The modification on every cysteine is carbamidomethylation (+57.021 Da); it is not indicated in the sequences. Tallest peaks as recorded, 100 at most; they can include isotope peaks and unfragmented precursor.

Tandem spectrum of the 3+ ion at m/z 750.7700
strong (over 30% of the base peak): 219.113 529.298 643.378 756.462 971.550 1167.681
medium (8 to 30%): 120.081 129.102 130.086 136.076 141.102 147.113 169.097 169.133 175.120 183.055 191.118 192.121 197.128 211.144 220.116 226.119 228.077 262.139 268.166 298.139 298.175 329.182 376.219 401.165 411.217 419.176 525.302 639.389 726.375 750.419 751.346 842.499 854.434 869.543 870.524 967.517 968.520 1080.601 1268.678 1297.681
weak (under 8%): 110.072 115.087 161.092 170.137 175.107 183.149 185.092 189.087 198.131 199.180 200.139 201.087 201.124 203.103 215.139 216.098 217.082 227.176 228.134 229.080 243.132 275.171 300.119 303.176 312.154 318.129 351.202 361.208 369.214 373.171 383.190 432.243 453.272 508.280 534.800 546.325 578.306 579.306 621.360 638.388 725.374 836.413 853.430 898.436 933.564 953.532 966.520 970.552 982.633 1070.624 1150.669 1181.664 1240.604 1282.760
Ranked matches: {"TSTTKPLIEPAELLLPGLTGAK": "99%"}
Chemical formula: C102H176N24O32 | Precursor error: -0.0 ppm | Matched intensity: 40% | Backbone bonds with an ion: 12 of 21 | Order not fixed by the main ion series: T1-S2, T3-I8, A11-E12, G17-L18, G20-A21
Explained peaks: y1 (147.113); y3 (275.171); y4 (376.219); y6 (546.325); y7 (643.378); y8 (756.462); y9 (869.543); y10 (982.633); b2 (189.087); b8 (842.499); b9 (971.550); b10(2+) (534.800); b12 (1268.678); y1-18 (129.102); y1-17 (130.086); y2-18 (200.139); y2-17 (201.124); y6-17 (529.298); b4-18 (373.171); b9-18 (953.532); a2 (161.092); a3 (262.139); int(LPG) (268.166); int(EPA) (298.139); int(GLTG) (329.182); int(PGLT) (369.214); int(PLIE) (453.272); int(PLIEPA) (621.360)

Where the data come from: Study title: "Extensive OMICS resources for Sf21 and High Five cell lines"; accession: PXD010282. Species listed for the study: Spodoptera frugiperda and Trichoplusia ni. The sample: strain: Sf21; material: cells; extract: tryptic peptides, high pH reversed-phase prefractionated; method: MaxQuant Andromeda peak list, HCD FTMS. Proteolytic enzyme: trypsin. The software merged each recognised isotope cluster into one peak at charge 1.